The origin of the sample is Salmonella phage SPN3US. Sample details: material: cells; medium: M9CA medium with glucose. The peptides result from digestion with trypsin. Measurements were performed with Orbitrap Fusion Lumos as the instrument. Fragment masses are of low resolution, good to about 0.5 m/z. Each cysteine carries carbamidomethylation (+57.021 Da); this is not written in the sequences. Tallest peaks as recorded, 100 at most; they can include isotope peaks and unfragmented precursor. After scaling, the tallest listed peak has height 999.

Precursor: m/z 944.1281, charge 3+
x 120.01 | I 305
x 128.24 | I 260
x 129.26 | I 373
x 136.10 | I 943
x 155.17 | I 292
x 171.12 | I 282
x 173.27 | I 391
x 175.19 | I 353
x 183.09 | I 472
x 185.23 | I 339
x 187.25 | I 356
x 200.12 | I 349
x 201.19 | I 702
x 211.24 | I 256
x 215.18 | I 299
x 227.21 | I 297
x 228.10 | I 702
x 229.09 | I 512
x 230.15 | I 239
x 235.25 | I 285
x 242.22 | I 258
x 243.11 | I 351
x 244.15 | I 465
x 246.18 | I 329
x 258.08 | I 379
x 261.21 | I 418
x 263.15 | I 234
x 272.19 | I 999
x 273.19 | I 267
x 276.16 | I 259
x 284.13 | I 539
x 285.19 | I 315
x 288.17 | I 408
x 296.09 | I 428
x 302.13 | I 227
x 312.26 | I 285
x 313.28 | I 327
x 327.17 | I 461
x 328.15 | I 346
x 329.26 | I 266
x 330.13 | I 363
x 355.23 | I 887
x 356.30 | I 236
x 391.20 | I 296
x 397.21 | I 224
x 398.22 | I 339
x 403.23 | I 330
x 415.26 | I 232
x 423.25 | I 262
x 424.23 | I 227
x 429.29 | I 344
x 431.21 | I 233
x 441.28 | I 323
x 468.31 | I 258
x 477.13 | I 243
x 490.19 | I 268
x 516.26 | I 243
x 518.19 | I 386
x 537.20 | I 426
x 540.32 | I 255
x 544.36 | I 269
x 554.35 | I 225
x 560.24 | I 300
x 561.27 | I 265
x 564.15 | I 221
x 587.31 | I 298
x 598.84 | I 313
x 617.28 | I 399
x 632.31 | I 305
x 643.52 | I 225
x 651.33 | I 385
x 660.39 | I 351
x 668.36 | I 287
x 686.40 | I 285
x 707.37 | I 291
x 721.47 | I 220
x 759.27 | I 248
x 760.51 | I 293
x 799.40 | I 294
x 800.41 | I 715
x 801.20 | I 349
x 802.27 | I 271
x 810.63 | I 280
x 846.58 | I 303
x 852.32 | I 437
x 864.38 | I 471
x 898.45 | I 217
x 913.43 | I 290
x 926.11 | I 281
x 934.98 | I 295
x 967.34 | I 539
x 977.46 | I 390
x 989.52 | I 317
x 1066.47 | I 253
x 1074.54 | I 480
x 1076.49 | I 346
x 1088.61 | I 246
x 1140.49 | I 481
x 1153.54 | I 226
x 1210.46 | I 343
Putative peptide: YGLNLVADDIPEQYVYLNVNNTM[Oxidation]R
Estimated confidence: 0.90
Runners-up: n/a
Modifications: oxidation on M23
Formula: C125H192N32O41S
Monoisotopic mass: 2829.3643 Da
Mass error: -0.7 ppm
Matched intensity: 14%
Protein match: Virion structural protein (SPN3US_0142, G5DEN5)
Observed mass: 2829.362 Da
Marked peaks: 136.10 is Y immonium | 175.19 is y1 | 423.25 is y3 | 431.21 is b4-NH3 | 537.20 is y4 | 651.33 is y5 | 660.39 is b6 | 864.38 is y7 | 977.46 is y8 | 1074.54 is b10 | 1140.49 is y9 | 1153.54 is b11-H2O